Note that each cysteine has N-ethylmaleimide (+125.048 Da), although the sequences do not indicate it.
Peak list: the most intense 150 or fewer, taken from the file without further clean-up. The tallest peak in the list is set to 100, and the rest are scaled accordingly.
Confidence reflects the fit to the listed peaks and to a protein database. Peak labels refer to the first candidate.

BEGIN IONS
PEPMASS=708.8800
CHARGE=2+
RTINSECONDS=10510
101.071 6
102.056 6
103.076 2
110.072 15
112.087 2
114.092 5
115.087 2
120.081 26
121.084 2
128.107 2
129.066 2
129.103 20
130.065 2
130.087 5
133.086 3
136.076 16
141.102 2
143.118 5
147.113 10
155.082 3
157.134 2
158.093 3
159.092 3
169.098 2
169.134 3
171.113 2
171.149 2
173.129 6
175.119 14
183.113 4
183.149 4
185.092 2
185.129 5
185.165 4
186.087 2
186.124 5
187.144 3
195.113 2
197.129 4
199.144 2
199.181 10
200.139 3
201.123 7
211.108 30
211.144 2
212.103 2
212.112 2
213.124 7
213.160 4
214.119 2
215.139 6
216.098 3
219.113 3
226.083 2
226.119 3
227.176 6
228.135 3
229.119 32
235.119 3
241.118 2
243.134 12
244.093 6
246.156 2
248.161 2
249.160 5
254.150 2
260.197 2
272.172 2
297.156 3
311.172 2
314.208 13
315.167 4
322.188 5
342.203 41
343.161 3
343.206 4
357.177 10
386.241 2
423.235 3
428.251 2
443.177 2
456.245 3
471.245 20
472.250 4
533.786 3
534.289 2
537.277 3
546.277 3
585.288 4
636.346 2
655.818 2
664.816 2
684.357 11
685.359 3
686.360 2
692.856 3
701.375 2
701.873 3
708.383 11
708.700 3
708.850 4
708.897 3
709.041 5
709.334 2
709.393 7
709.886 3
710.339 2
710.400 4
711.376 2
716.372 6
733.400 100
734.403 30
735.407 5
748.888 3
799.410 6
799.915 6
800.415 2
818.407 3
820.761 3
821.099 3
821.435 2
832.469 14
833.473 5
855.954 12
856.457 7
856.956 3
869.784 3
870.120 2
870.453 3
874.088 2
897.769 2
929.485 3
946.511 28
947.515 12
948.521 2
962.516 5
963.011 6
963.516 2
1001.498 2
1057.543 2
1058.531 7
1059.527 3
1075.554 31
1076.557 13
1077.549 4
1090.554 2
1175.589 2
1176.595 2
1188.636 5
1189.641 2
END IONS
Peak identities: 175.119: y1 +R; 322.188: y2 +F; 423.235: y3 +T; 537.277: y4 +N; 636.346: y5 +V; 733.400: y6 +P; 832.469: y7 +V; 946.511: y8 +N; 1075.554: y9 +E; 1188.636: y10 +I; 229.119: b2 +[Acetyl]-SV; 342.203: b3 +I; 471.245: b4 +E; 585.288: b5 +N; 684.357: b6 +V; 158.093: y1-NH3; 716.372: y6-NH3; 929.485: y8-NH3; 1057.543: y9-H2O; 1058.531: y9-NH3; 211.108: b2-H2O; 102.056: a1; 201.123: a2; 314.208: a3; 169.134: int(VP-CO); 185.165: int(VI-CO); 186.124: int(NV-CO); 197.129: int(VP); 213.160: int(VI); 214.119: int(NV); 215.139: int(IE-CO); 216.098: int(NT); 226.083: int(EN-H2O); 243.134: int(IE); 244.093: int(EN); 297.156: int(VNT-H2O); 311.172: int(NVP); 315.167: int(VNT); 343.161: int(ENV); 357.177: int(IEN); 456.245: int(VIEN); 112.087: Imm-R-NH3; 120.081: Imm-F; 121.084: Imm-F M+1; 212.112: b2-H2O M+1; 343.206: b3 M+1; 472.250: b4 M+1; 685.359: b6 M+1; 686.360: b6 M+2; 734.403: y6 M+1; 735.407: y6 M+2; 833.473: y7 M+1; 947.515: y8 M+1; 948.521: y8 M+2; 1059.527: y9-NH3 M+1; 1076.557: y9 M+1; 1189.641: y10 M+1
Possible sequences:
1) [Acetyl]-SVIENVPVNTFR, 99%
Modifications: acetylation on the N-terminus
Calculated monoisotopic mass: 1415.7409 Da
Mass error: +3.2 ppm
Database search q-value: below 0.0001
Source protein: Transcription-associated protein 1 (Nipped-A, Q8I8U7)
Position in protein: 2-13
Organism: Drosophila melanogaster
Precursor neutral mass: 1415.745 Da

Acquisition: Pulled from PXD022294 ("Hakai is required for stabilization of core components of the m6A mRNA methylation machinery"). This one is from Drosophila melanogaster. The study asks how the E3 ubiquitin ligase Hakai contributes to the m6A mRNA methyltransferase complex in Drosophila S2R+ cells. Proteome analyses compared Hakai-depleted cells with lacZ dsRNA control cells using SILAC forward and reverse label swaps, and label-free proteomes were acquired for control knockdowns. The sample: strain: S2R+; material: cells; genotype: control knockdown (lacZ dsRNA). The enzyme used for digestion was trypsin. The fragmentation method was HCD, and the measurements were made on Q Exactive Plus.